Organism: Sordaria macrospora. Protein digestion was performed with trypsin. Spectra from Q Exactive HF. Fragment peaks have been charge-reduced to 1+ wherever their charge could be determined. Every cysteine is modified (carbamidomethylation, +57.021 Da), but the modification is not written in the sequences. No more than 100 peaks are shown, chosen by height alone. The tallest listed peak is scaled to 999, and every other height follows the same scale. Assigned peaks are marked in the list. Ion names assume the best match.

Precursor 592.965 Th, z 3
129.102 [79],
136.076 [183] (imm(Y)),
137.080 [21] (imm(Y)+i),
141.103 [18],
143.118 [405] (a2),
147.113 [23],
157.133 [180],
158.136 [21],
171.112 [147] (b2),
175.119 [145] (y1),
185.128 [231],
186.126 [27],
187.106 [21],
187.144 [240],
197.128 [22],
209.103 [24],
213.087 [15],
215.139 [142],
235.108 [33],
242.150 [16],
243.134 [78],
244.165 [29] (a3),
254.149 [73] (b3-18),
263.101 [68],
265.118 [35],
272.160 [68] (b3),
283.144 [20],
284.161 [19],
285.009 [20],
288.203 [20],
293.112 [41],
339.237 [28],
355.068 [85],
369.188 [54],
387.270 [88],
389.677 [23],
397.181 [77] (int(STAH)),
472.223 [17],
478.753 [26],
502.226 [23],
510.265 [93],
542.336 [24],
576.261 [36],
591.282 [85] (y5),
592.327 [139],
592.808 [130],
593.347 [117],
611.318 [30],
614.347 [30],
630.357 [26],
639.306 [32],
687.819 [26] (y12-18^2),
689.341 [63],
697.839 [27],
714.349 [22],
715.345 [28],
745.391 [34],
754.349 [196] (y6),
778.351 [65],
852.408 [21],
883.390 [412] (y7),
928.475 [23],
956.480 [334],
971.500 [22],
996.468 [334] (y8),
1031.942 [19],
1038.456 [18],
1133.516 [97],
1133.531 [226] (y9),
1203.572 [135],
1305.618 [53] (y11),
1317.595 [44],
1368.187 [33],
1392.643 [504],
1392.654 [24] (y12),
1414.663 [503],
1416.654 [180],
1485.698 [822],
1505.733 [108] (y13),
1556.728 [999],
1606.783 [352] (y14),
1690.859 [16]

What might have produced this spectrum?
  GITISTAHIEYSTNNR [0.99]

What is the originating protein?
Elongation factor Tu (SMACR_02588, A0A8S8ZRP3), residues 148 to 163.

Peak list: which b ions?
b2 and b3.

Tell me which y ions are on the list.
y1, y5, y6, y7, y8, y9, y11, y12, y13 and y14.

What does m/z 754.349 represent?
The ion observed at m/z 754.349 is y6. It represents the last 6 residues (YSTNNR), charge 1+.